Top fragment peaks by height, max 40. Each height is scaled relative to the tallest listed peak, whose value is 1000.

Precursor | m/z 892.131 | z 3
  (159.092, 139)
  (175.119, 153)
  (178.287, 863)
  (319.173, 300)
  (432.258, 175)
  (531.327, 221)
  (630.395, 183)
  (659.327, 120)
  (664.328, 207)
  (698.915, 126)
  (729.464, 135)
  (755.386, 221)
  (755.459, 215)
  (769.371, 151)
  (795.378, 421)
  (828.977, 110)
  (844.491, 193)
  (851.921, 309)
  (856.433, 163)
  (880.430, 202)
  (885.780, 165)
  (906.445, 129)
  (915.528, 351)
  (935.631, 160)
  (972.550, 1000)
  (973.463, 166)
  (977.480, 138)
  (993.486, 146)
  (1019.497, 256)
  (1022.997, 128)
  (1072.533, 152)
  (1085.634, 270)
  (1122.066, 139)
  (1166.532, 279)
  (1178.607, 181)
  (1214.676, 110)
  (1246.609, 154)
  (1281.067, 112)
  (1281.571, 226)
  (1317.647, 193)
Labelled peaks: 175.119 y1, 319.173 y3, 432.258 y4, 531.327 y5, 630.395 y6, 659.327 b12^2+, 729.464 y7, 795.378 b14^2+, 844.491 y8, 851.921 b15^2+, 880.430 b16^2+, 915.528 y9, 972.550 y10, 973.463 b18^2+, 1022.997 b19^2+, 1072.533 b20^2+, 1085.634 y11, 1122.066 b21^2+, 1178.607 b22^2+, 1214.676 y12, 1246.609 b11, 1317.647 b12
Peptide: FGSVRDEVNELAE[Methyl]ELGADVVVIGSR
Certainty: 85%
Not ruled out: -
Modified residues: methylation on E13
Elemental formula: C115H188N32O41
Calculated mass: 2673.3610 Da
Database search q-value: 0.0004
Neutral mass: 2673.371 Da
Order taken from the database: F1-L11, G23-S24

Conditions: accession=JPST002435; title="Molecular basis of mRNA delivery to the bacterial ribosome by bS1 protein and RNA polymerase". The material is from Escherichia coli. Recorded for this sample: fraction: peptide SEC fraction 7. The protein sample was treated with trypsin for digestion. The instrument was Orbitrap Fusion Lumos, and the fragmentation method was HCD.